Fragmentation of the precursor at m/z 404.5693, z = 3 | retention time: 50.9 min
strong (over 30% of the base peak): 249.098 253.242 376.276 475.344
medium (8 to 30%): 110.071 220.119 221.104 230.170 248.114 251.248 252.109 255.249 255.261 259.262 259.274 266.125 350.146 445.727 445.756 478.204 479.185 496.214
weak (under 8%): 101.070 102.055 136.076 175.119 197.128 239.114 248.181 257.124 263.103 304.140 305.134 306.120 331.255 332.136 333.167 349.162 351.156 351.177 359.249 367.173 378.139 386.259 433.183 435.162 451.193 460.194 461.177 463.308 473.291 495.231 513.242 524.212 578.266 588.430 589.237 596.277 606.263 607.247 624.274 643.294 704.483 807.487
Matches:
  QHTEQLVK(+229.16) | confident, 99%
PTMs: a TMT 6/10/11-plex tag on K8; Mass error: -1.0 ppm; Share of listed intensity explained: 59%; Cleavages seen: 6 of 7
Annotation: y1 = 376.276, y2 = 475.344, y3 = 588.430, b2 = 266.125, b3 = 367.173, b4 = 496.214, b5 = 624.274, y1-NH3 = 359.249, b2-H2O = 248.114, b2-NH3 = 249.098, b3-H2O = 349.162, b3-NH3 = 350.146, b4-H2O = 478.204, b4-NH3 = 479.185, b5-H2O = 606.263, b5-NH3 = 607.247, a1 = 101.070, a5 = 596.277, int. HT-H2O = 221.104, int. HT = 239.114, Imm-E = 102.055, Imm-H = 110.071, whole tag = 230.170

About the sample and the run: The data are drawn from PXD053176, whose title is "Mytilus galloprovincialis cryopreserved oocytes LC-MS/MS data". Species of origin: Mytilus galloprovincialis. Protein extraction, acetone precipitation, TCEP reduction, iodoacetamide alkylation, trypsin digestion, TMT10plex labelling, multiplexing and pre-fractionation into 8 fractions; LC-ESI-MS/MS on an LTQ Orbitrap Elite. Sample conditions: material: oocytes; multiplexed conditions: seawater control, DMSO 1.5 M, ethylene glycol 1.5 M, each cryoprotectant with flash freezing or monitored slow freezing; fraction: 1. Digestion: trypsin. Instrument of acquisition: LTQ Orbitrap Elite.